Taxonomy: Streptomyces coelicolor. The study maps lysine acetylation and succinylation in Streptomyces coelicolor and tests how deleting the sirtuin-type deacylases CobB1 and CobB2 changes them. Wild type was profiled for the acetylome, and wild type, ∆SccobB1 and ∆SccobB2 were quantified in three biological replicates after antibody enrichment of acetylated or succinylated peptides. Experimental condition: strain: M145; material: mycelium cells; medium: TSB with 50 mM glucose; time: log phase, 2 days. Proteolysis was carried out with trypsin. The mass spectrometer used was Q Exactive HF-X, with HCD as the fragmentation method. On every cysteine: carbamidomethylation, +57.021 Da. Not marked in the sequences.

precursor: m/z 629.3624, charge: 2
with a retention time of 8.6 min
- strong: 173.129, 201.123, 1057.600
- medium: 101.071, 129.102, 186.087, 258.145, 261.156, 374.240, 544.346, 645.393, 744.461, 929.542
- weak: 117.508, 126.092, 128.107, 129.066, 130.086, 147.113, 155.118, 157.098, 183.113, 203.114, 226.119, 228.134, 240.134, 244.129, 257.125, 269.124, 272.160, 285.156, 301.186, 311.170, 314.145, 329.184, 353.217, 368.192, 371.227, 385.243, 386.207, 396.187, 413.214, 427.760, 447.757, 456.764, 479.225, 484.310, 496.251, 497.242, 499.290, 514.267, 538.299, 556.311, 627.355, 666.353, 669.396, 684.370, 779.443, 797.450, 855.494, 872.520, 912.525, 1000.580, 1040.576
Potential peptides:
- TVGAGQVTK[+42.0106]INK | 0.99
Mods: acetylation on K9
Bond coverage: 10 of 11
Organism: Streptomyces coelicolor
Residues whose order the peaks leave open: T1-V2
Matched peaks:
173.129: a2
1057.600: y10
201.123: b2
645.393: y5
258.145: b3
929.542: y8
744.461: y6
261.156: y2
101.071: Q immonium
186.087: internal GQ
129.102: y1-18
544.346: y4
374.240: y3
129.066: internal GA
272.160: internal TK[+42.0106]
1000.580: y9
147.113: y1
126.092: K(ac)-17 immonium
368.192: b5-18
314.145: internal GAGQ
872.520: y7
301.186: a4
353.217: internal VTK[+42.0106]-18
240.134: b3-18
371.227: internal VTK[+42.0106]
228.134: internal QV
496.251: b6-18
329.184: b4
311.170: b4-18
855.494: y7-17
157.098: internal VG
385.243: internal TK[+42.0106]I
183.113: b2-18
1040.576: y10-17
514.267: b6
556.311: b11^2
244.129: y2-17
427.760: y7-18^2
285.156: internal GQV
257.125: internal AGQ
130.086: y1-17
456.764: y8-17^2
499.290: b10^2
386.207: b5
484.310: internal VTK[+42.0106]I